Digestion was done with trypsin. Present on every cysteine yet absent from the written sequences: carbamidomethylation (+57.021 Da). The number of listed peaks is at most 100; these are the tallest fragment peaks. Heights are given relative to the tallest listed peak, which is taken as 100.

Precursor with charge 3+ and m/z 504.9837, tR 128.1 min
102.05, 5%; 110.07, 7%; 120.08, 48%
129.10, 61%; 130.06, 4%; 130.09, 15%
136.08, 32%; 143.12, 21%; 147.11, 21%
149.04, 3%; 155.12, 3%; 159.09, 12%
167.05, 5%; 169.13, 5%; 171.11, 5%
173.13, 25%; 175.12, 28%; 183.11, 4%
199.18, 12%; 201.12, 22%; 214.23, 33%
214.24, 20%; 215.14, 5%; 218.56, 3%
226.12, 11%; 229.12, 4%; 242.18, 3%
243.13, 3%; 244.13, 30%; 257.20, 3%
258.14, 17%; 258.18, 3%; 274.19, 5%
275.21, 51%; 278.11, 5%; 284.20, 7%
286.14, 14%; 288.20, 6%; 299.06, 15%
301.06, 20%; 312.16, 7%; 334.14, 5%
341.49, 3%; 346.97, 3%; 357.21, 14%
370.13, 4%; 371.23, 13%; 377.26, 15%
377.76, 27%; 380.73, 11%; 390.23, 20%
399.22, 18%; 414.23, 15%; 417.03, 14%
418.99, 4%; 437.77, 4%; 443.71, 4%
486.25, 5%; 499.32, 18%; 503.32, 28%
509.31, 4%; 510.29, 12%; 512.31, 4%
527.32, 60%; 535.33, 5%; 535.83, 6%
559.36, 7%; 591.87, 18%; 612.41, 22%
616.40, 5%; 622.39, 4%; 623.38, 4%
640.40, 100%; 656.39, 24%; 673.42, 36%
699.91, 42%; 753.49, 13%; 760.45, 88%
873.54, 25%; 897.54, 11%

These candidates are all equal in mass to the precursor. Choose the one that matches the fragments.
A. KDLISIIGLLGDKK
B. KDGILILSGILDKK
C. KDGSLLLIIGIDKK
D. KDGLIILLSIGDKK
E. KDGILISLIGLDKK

B
Matched b and y ions per candidate: 6 for A, 15 for B, 6 for C, 11 for D and 10 for E.

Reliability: high, 99%
Ion assignments:
129.10 → y1-H2O
130.09 → y1-NH3
143.12 → GI-CO internal
147.11 → y1
171.11 → GI internal
173.13 → LS-CO internal
183.11 → LS-H2O internal
201.12 → LS internal
226.12 → b2-H2O
229.12 → LD internal
244.13 → b2
257.20 → y2-H2O
258.14 → LSG internal
258.18 → y2-NH3
275.21 → y2
284.20 → GIL internal
286.14 → DGI internal
357.21 → LDK internal
371.23 → ILSG internal
380.73 → y7(2+)
390.23 → y3
399.22 → DGIL internal
414.23 → b4
499.32 → a5
503.32 → y4
509.31 → b5-H2O
510.29 → b5-NH3
527.32 → b5
612.41 → a6
616.40 → y5
622.39 → b6-H2O
640.40 → b6
656.39 → y6-NH3
673.42 → y6
753.49 → b7
760.45 → y7
873.54 → y8
897.54 → b9